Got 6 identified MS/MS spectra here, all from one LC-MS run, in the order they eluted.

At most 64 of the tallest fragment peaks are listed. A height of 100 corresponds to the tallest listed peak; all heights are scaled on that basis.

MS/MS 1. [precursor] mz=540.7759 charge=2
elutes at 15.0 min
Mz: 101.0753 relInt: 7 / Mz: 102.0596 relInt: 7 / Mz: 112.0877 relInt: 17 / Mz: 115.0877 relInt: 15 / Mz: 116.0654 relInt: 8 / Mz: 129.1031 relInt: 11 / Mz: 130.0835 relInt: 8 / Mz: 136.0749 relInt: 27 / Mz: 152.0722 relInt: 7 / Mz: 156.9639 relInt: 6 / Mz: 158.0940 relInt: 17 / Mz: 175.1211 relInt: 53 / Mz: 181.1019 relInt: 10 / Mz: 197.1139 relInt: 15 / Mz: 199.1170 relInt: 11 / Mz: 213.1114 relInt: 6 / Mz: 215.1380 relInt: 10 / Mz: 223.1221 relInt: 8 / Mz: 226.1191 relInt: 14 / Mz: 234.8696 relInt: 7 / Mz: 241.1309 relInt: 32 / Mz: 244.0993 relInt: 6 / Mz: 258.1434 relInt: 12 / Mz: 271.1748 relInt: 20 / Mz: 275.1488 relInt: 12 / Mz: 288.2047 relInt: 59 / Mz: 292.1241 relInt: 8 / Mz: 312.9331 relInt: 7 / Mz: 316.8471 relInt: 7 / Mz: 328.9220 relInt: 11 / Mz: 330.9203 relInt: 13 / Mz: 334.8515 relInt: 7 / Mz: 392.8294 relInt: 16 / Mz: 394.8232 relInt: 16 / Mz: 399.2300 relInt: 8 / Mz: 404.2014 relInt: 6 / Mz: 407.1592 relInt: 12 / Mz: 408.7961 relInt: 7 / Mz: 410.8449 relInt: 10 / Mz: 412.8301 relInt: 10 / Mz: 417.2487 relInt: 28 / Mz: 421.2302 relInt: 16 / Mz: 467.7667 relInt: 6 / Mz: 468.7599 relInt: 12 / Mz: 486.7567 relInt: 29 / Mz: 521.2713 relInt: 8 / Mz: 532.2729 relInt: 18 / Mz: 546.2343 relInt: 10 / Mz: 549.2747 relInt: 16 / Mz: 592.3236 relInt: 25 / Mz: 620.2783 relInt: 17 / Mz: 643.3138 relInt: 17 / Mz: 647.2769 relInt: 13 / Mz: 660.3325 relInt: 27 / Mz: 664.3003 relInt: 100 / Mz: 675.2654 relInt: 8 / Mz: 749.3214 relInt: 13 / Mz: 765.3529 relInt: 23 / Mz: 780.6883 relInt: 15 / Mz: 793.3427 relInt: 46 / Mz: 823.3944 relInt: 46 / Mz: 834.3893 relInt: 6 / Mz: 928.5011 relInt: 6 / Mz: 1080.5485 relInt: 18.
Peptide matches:
1. TRYQDEIR [confident]
Source protein: Large ribosomal subunit protein uL5 (rplE, Q8NSZ2) | Taxon: Corynebacterium glutamicum
Peak labels: 112.0877 -> imm(R-NH3), 136.0749 -> imm(Y), 158.0940 -> y1-NH3, 175.1211 -> y1, 241.1309 -> b2-NH3, 271.1748 -> y2-NH3, 288.2047 -> y2, 399.2300 -> y3-H2O, 407.1592 -> internal YQD, 417.2487 -> y3, 532.2729 -> y4, 549.2747 -> b4, 643.3138 -> y5-NH3, 647.2769 -> b5-NH3, 660.3325 -> y5, 664.3003 -> b5, 765.3529 -> a6, 793.3427 -> b6, 823.3944 -> y6, 1080.5485 -> prec

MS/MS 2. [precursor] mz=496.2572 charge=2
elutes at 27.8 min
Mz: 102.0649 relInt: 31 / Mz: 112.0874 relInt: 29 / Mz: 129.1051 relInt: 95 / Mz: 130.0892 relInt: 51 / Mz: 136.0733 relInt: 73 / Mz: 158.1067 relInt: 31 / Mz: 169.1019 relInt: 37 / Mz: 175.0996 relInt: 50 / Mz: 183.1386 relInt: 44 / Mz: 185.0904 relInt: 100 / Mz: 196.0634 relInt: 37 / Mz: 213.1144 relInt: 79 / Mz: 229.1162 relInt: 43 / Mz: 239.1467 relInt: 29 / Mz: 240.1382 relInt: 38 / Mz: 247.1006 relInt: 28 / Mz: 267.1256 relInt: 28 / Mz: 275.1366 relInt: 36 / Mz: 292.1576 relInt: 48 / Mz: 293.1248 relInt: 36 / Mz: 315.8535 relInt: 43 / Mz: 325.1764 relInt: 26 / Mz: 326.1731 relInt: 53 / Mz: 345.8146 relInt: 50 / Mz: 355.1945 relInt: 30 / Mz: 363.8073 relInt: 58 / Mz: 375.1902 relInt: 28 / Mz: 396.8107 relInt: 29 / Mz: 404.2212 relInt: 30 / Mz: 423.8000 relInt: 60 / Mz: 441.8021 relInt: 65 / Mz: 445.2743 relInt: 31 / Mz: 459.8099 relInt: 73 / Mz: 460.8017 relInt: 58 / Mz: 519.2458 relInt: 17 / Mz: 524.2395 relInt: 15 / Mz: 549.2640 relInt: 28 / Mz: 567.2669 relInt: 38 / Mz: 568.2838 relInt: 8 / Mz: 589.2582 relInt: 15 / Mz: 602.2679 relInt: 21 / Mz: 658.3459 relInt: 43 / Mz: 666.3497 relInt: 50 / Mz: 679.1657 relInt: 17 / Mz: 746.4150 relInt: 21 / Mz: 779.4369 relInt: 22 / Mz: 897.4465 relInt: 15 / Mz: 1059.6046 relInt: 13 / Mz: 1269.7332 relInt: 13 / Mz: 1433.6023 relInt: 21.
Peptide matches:
1. DPLVEYQK [fairly confident]
Source protein: Protein translocase subunit SecA 1 (secA1, Q8NSB6) | Taxon: Corynebacterium glutamicum
Peak labels: 136.0733 -> imm(Y), 185.0904 -> a2, 275.1366 -> y4-H2O²⁺, 326.1731 -> b3, 549.2640 -> y4-H2O, 567.2669 -> y4, 666.3497 -> y5, 779.4369 -> y6

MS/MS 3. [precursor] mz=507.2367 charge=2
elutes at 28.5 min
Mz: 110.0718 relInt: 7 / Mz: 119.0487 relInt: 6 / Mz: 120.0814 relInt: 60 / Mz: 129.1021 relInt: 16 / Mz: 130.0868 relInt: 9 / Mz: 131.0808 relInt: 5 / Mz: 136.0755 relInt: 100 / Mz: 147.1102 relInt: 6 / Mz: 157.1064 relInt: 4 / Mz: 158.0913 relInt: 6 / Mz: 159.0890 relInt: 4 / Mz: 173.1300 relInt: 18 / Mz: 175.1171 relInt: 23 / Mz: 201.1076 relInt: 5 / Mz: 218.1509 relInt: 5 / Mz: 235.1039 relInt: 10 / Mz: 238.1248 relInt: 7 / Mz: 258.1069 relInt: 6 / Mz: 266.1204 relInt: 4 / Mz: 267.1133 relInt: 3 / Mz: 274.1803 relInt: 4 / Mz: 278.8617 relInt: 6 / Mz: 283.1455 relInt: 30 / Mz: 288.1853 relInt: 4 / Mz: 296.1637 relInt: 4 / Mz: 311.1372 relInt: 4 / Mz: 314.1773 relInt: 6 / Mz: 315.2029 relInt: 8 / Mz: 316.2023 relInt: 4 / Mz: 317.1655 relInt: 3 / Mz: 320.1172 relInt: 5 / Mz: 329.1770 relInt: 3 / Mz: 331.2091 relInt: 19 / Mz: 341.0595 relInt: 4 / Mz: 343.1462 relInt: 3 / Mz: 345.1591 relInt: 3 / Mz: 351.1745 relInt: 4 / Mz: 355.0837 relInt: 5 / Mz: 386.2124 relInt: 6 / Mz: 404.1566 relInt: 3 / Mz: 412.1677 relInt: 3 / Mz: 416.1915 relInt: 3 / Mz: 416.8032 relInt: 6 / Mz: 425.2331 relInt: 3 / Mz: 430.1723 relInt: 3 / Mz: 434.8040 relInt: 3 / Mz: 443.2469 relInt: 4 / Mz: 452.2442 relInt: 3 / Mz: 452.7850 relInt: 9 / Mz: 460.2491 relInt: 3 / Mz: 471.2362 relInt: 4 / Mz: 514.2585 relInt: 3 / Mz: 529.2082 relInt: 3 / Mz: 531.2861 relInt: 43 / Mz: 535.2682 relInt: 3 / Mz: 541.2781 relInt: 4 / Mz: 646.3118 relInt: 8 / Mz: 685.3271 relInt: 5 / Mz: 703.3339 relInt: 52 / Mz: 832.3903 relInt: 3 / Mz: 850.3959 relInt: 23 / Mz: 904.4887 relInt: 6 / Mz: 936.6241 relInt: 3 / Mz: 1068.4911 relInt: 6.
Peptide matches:
1. YFGDAEGVR [confident]
Source protein: Aspartate aminotransferase (Cgl0240, Q8NTR2) | Taxon: Corynebacterium glutamicum
Peak labels: 120.0814 -> imm(F), 136.0755 -> imm(Y), 157.1064 -> y1-H2O, 158.0913 -> y1-NH3, 175.1171 -> y1, 258.1069 -> internal AEG, 283.1455 -> a2, 311.1372 -> b2, 314.1773 -> y3-NH3, 331.2091 -> y3, 460.2491 -> y4, 514.2585 -> y5-NH3, 531.2861 -> y5, 646.3118 -> y6, 685.3271 -> y7-H2O, 703.3339 -> y7, 832.3903 -> y8-H2O, 850.3959 -> y8

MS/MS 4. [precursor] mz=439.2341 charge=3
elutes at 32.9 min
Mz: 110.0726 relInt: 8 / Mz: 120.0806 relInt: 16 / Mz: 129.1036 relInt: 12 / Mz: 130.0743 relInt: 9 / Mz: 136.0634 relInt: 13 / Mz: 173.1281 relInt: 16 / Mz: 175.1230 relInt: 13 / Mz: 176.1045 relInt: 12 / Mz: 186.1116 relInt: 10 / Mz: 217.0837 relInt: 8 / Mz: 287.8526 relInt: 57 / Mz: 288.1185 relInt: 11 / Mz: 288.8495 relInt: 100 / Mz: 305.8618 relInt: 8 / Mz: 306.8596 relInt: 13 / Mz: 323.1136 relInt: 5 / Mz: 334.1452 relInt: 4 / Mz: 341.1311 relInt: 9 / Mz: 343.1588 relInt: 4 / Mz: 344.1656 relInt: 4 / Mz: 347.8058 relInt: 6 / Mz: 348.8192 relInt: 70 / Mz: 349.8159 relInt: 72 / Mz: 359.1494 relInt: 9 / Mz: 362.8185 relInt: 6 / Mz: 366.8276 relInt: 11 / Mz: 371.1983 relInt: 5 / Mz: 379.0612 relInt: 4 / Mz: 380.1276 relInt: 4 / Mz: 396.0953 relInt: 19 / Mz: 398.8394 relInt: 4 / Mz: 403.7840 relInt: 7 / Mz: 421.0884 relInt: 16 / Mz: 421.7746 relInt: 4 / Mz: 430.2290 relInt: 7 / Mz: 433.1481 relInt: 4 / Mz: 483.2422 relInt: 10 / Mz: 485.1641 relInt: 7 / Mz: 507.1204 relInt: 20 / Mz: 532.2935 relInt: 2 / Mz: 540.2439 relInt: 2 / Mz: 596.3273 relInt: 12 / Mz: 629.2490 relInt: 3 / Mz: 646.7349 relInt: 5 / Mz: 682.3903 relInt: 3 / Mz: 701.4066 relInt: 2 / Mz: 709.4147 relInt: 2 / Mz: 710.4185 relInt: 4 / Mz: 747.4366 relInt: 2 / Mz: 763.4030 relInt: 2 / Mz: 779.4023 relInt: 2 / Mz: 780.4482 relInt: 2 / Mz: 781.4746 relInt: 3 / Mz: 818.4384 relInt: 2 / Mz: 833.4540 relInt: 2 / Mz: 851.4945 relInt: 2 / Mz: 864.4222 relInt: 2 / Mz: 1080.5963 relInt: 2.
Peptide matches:
1. FTSEAAIINGHR [fairly confident]
Source protein: DNA-(apurinic or apyrimidinic site) lyase (Cgl3000, Q8NLE2) | Taxon: Corynebacterium glutamicum
Peak labels: 110.0726 -> imm(H), 120.0806 -> imm(F), 483.2422 -> y4, 596.3273 -> y5, 709.4147 -> y6, 780.4482 -> y7, 833.4540 -> b8, 851.4945 -> y8

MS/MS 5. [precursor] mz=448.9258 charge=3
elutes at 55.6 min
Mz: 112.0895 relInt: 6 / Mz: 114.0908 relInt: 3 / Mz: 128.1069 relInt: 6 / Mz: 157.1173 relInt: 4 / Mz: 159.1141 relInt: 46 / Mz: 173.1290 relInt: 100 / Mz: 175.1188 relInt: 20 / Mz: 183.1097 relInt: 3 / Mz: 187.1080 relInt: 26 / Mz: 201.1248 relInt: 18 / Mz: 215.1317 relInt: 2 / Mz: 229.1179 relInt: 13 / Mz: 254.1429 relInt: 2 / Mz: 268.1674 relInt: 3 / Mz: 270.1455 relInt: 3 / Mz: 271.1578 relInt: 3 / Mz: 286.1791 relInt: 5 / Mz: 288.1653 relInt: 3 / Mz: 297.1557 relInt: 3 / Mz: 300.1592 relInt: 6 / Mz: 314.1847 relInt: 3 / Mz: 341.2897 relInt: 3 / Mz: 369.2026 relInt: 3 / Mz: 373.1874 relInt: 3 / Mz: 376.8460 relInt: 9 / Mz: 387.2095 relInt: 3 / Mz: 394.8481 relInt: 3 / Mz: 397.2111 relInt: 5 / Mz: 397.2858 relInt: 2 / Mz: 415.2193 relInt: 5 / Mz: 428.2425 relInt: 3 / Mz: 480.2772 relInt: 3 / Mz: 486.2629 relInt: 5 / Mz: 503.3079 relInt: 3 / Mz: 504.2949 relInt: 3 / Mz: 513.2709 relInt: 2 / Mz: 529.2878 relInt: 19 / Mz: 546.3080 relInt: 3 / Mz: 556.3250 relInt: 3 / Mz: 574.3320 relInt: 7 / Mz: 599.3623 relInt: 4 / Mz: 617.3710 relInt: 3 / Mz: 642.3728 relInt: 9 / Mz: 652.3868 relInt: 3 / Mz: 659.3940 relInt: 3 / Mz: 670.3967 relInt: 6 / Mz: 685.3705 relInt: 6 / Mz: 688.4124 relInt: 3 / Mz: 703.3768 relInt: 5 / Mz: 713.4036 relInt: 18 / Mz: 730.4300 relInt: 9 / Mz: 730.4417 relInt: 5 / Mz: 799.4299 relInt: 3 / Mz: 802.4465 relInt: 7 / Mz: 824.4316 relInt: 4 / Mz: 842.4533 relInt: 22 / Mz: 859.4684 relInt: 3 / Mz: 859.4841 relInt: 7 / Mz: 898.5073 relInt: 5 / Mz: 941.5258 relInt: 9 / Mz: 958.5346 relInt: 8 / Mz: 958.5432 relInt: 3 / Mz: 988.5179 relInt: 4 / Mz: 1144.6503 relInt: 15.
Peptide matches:
1. SLSVVEAITNRR [confident]
Source protein: Nitroreductase (Cgl0335, Q8NTH2) | Taxon: Corynebacterium glutamicum
Peak labels: 159.1141 -> internal SV-CO, 173.1290 -> a2, 175.1188 -> y1, 183.1097 -> b2-H2O, 187.1080 -> internal SV, 201.1248 -> b2, 229.1179 -> internal VE, 270.1455 -> b3-H2O, 415.2193 -> internal SVVE, 428.2425 -> y3-NH3, 529.2878 -> y4-NH3, 546.3080 -> y4, 642.3728 -> y5-NH3, 659.3940 -> y5, 713.4036 -> y6-NH3, 730.4300 -> y6, 842.4533 -> y7-NH3, 859.4684 -> y7, 941.5258 -> y8-NH3, 958.5432 -> y8, 1144.6503 -> y10

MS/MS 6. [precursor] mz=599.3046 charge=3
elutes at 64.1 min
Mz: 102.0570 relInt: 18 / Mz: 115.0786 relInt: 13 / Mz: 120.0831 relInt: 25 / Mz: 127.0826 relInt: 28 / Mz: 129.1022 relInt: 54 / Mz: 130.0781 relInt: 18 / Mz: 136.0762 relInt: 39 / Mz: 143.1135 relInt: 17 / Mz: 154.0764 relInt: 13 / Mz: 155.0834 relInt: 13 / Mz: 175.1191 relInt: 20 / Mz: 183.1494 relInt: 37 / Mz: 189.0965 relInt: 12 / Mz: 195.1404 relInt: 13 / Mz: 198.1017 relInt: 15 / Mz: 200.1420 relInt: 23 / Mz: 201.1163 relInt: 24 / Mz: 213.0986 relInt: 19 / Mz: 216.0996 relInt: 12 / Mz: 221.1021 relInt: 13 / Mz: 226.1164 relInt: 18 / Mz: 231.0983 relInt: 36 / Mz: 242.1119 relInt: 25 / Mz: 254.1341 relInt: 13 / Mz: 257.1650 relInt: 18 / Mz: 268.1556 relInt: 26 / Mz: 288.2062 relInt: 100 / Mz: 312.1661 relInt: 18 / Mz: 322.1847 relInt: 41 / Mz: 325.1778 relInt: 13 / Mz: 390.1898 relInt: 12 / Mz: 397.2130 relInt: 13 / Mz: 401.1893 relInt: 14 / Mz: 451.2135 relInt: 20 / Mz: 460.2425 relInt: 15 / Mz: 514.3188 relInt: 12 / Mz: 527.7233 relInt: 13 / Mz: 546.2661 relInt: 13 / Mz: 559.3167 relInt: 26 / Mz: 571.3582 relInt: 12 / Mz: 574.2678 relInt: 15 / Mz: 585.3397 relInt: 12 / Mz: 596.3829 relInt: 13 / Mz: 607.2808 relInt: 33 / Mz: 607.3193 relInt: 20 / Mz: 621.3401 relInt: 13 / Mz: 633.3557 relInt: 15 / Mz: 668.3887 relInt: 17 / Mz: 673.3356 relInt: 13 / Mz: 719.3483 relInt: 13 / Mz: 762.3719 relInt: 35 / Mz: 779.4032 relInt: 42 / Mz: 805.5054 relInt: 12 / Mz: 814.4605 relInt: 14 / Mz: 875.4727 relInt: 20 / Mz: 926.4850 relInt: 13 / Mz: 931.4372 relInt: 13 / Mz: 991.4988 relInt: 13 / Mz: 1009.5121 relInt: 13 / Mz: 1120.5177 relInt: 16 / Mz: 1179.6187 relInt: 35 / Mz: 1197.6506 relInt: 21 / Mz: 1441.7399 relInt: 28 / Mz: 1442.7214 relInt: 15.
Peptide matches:
1. SGPLGYTEVIGDREFR [fairly confident]
Source protein: PLP-dependent aminotransferases (Cgl2599, Q8NMH4) | Taxon: Corynebacterium glutamicum
Peak labels: 136.0762 -> imm(Y), 175.1191 -> y1, 226.1164 -> y3²⁺, 242.1119 -> b3, 322.1847 -> y2, 390.1898 -> y6²⁺, 607.3193 -> y4, 673.3356 -> b13²⁺

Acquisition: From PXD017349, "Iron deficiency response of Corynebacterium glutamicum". organism=Corynebacterium glutamicum ATCC 13032. The study examines how the soil bacterium Corynebacterium glutamicum adjusts its proteome to iron limitation during growth in glucose minimal medium. Wild-type cells were grown with regular (36 µM) or low (1 µM) iron in biological triplicates, with technical replicates, and harvested in late exponential phase. They were analysed by shotgun nanoLC-MS/MS and SWATH-MS quantification. Cells disrupted by bead beating; soluble proteins digested in solution with trypsin; ultrafiltered through a 10 kDa filter; nanoLC-MS/MS shotgun (DDA) and SWATH-MS on a TripleTOF 6600. Recorded for this sample: strain: ATCC 13032; genotype: wild type; material: cells; medium: glucose minimal medium; time: late exponential phase; treatment: regular iron; dose: 36 µM iron. For digestion, trypsin was used. Run on TripleTOF 6600.